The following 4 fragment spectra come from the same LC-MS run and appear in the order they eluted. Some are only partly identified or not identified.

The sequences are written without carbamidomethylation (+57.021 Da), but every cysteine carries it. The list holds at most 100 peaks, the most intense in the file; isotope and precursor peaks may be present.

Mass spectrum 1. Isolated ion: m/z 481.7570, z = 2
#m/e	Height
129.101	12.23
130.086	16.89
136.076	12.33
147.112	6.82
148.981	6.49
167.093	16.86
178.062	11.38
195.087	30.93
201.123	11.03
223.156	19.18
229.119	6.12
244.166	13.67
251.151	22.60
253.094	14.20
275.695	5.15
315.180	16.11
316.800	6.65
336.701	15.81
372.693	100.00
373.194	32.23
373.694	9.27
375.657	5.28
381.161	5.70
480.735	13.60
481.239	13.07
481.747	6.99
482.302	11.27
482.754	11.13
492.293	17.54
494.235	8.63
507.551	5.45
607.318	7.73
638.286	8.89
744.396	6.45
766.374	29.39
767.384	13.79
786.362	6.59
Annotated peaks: -
Top candidate: unidentified

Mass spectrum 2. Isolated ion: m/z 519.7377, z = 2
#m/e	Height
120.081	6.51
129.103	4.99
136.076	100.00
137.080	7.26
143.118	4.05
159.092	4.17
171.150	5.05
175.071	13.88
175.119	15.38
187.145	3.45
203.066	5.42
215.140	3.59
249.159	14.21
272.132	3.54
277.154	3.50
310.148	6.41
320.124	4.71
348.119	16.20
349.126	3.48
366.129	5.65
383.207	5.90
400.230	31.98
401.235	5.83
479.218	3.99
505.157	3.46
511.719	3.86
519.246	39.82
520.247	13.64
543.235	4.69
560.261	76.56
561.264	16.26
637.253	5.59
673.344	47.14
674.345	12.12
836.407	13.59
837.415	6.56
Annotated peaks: -
Top candidate: unidentified

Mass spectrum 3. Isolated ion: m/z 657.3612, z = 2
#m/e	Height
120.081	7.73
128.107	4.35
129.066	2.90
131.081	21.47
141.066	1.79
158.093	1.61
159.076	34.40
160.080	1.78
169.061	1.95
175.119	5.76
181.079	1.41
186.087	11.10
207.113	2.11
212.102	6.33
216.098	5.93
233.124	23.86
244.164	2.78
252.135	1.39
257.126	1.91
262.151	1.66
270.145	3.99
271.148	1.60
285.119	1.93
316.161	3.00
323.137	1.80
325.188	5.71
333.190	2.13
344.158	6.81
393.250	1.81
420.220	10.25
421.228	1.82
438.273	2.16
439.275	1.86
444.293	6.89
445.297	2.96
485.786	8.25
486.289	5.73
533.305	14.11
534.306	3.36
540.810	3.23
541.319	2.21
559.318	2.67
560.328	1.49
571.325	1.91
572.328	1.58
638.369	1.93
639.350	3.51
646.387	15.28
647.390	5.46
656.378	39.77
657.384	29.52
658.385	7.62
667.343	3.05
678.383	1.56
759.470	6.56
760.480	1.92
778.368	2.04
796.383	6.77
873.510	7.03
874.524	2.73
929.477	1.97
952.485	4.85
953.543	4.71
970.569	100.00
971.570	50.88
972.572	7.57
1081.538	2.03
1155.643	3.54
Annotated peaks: -
Top candidate: not identified

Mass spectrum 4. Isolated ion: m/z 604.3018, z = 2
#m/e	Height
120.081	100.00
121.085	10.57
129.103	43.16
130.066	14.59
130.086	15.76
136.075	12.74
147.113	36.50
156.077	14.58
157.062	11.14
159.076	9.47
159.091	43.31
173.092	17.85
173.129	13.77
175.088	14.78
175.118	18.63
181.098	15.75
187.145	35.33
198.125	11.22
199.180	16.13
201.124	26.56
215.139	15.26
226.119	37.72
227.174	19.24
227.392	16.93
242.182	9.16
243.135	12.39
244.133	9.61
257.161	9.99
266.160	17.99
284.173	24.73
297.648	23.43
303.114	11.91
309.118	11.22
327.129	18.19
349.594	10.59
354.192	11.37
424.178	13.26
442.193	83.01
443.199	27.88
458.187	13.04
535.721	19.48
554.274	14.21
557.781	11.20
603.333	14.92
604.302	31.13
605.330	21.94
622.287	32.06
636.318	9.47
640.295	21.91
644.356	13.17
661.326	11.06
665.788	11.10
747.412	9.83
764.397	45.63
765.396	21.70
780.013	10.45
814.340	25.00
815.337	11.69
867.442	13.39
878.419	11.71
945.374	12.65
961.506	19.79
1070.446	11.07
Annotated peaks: -
Top candidate: unknown

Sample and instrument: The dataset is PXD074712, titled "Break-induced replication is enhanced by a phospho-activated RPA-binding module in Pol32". Organisms in this study: Escherichia coli and Saccharomyces cerevisiae. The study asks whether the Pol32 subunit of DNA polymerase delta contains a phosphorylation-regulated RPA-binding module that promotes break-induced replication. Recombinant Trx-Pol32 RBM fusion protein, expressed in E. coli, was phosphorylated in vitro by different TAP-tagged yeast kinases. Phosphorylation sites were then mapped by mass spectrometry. The peptides come from proteins digested with trypsin. Mass spectrometer Orbitrap Exploris 480, fragmentation HCD.